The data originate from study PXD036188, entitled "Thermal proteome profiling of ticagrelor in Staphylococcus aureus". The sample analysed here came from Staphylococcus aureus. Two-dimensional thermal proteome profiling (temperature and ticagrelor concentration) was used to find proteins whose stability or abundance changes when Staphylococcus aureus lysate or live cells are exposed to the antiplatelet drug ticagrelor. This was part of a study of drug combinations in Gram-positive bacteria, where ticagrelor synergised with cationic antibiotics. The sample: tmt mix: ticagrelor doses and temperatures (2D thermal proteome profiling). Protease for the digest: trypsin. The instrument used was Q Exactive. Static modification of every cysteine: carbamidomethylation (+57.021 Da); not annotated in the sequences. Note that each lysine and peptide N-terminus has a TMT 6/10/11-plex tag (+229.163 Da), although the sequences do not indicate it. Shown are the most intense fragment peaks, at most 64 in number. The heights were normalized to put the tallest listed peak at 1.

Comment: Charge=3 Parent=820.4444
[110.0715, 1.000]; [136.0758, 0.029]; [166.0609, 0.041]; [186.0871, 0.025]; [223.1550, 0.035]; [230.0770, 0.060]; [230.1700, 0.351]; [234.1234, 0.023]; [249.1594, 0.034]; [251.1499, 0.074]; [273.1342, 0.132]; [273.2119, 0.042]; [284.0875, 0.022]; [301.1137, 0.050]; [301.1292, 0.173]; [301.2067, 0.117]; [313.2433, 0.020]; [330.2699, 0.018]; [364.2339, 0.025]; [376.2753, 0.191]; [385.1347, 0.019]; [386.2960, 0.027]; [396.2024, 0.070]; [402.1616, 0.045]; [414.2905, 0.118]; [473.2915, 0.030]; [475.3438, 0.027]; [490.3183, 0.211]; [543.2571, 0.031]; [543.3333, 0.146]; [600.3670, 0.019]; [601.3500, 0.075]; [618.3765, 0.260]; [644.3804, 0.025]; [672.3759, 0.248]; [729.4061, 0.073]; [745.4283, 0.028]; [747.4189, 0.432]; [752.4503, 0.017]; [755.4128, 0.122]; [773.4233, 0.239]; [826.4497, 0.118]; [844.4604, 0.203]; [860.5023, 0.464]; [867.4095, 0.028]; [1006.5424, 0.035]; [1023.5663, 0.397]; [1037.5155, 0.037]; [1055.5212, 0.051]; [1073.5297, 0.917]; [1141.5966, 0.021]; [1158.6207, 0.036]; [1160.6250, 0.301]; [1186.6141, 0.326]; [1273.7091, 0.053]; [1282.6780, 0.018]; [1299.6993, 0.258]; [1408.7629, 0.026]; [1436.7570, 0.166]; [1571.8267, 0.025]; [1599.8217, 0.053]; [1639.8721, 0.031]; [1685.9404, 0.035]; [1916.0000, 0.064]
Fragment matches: y1 376.2753; y2 490.3183; y3 618.3765; y4 747.4189; y5 860.5023; y6 1023.5663; y7 1160.6250; y8 1273.7091; b1 301.2067; b2 414.2905; b3 543.3333; b4 672.3759; b5 773.4233; b6 844.4604; b8 1073.5297; b9 1186.6141; b10 1299.6993; b11 1436.7570; b12 1599.8217; y2-NH3 473.2915; y3-H2O 600.3670; y3-NH3 601.3500; y4-H2O 729.4061; y6-NH3 1006.5424; b5-H2O 755.4128; b6-H2O 826.4497; b8-H2O 1055.5212; b10-NH3 1282.6780; a1 273.2119; a2 386.2960; a4 644.3804; a5 745.4283; a9 1158.6207; a11 1408.7629; a12 1571.8267; internal AN 186.0871; internal IH-CO 223.1550; internal ND 230.0770; internal IH 251.1499; internal HY-CO 273.1342; internal AND 301.1137; internal HY 301.1292; internal IIH 364.2339; internal TAND 402.1616; internal HYIE 543.2571; imm. H 110.0715; imm. Y 136.0758; intact tag 230.1700
Possible sequences:
* AIEETANDIIHYIEQNK (near certain)
Modified residues: only the fixed ones; Chemical formula: C103[13C]8H177N25[15N]2O35; Mass error: +0.2 ppm; Cleavages seen: 15 of 16; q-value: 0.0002; Residues the ladder does not order: N7-D8